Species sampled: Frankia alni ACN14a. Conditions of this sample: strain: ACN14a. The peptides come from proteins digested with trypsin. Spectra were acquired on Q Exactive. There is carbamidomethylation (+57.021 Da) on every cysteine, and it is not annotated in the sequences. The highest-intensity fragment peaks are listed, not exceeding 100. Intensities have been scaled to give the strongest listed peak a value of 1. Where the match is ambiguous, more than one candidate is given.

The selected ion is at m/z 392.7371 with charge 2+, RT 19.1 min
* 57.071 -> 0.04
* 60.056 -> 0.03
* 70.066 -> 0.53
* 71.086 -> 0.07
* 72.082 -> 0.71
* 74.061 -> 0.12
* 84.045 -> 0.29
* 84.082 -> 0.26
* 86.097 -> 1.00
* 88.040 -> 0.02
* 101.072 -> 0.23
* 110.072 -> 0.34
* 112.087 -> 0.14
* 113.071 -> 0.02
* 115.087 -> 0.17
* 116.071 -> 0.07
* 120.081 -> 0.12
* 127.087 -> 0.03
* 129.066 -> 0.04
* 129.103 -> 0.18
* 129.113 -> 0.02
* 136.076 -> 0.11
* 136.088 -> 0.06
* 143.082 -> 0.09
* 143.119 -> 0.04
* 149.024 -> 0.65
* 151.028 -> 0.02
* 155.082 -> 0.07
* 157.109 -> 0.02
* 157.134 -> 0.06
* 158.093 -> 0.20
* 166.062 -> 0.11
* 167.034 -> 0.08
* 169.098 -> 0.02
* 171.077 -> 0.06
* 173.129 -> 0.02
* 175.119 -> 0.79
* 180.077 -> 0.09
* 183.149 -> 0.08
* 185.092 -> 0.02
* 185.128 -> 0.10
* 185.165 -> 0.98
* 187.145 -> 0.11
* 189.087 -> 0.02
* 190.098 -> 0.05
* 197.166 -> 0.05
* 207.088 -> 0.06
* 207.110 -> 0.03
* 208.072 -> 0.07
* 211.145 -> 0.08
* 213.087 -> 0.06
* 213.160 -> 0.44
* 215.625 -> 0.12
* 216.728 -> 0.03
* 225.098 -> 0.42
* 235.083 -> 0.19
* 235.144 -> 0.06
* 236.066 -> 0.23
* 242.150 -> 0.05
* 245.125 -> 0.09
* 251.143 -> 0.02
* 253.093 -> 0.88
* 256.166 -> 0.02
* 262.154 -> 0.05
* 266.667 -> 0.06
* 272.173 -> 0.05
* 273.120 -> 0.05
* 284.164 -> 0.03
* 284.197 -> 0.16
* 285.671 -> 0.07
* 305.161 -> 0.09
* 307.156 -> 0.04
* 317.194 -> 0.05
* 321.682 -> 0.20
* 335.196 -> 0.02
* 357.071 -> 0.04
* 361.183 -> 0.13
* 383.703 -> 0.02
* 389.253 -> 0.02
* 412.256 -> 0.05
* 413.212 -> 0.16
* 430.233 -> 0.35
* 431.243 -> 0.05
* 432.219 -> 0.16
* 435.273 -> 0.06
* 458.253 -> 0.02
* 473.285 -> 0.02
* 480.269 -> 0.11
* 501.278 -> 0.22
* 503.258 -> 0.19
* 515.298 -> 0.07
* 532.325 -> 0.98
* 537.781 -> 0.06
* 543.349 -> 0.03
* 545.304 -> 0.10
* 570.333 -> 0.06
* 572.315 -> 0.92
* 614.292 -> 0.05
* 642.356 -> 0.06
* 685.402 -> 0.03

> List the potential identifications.
VLAAPGTR
Probability correct: 0.99
Alternatives: nothing close

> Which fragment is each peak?
  175.119 y1 +R
  215.625 y4++ +PGT
  501.278 y5 +A
  251.143 y5++
  572.315 y6 +A
  685.402 y7 +L
  213.160 b2 +VL
  284.197 b3 +A
  157.109 y1-H2O
  158.093 y1-NH3
  413.212 y4-NH3
  207.110 y4-NH3++
  185.165 a2
  115.087 AA-CO internal
  127.087 PG-CO internal
  143.082 AA internal
  155.082 PG internal
  157.134 LA-CO internal
  169.098 AP internal
  185.128 LA internal
  256.166 LAA internal
  70.066 imm. P
  72.082 imm. V
  74.061 imm. T
  86.097 imm. L/I
  112.087 imm. R-NH3
  129.113 imm. R
Another precursor seems to contribute: KLSTLQAAADR/3 at m/z 391.89, with y3 361.183, y4 432.219, y5 503.258, b5 543.349